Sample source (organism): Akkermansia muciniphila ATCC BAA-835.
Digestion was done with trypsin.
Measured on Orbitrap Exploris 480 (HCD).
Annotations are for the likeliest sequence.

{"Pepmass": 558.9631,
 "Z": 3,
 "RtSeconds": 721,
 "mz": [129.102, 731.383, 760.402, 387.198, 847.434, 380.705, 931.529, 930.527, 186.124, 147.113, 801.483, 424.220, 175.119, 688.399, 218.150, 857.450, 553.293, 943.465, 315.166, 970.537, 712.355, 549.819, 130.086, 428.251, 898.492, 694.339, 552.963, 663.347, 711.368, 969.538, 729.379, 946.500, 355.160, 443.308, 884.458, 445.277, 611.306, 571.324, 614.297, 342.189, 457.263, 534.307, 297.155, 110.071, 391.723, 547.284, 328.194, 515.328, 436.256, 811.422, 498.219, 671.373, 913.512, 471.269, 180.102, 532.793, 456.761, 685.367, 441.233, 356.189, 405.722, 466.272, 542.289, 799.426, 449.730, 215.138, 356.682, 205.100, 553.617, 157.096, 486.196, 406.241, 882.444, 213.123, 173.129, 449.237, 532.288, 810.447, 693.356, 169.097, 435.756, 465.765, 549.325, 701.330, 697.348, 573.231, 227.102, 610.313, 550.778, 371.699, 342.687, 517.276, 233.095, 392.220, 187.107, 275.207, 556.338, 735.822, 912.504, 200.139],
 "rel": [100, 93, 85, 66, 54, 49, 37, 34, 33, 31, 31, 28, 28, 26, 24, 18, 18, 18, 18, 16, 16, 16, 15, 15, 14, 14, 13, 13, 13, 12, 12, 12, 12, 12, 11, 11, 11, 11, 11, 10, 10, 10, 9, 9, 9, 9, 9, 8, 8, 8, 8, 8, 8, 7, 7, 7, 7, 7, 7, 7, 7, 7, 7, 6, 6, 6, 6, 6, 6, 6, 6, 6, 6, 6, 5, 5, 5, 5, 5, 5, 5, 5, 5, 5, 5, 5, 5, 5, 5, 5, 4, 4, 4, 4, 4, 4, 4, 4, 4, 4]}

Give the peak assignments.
{"147.113": "y1", "275.207": "y2", "534.307": "y4", "663.347": "y5", "760.402": "y6", "380.705": "y6(2+)", "847.434": "y7", "424.220": "y7(2+)", "946.500": "y8", "729.379": "b6", "129.102": "y1-H2O", "130.086": "y1-NH3", "517.276": "y4-NH3", "371.699": "y6-H2O(2+)", "498.219": "b4-NH3", "610.313": "b5-H2O", "611.306": "b5-NH3", "711.368": "b6-H2O", "712.355": "b6-NH3", "356.189": "b6-H2O(2+)", "356.682": "b6-NH3(2+)", "811.422": "b7-NH3", "405.722": "b7-H2O(2+)", "449.237": "b8-H2O(2+)", "449.730": "b8-NH3(2+)", "552.963": "p-H2O(3+)", "553.293": "p-NH3(3+)", "355.160": "internal PEQ", "614.297": "internal PEQMK"}

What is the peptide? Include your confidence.
QEKEITVSPEQMKK, secure

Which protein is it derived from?
Peptidyl-prolyl cis-trans isomerase (Amuc_1282, B2URM2), residues 37 to 50.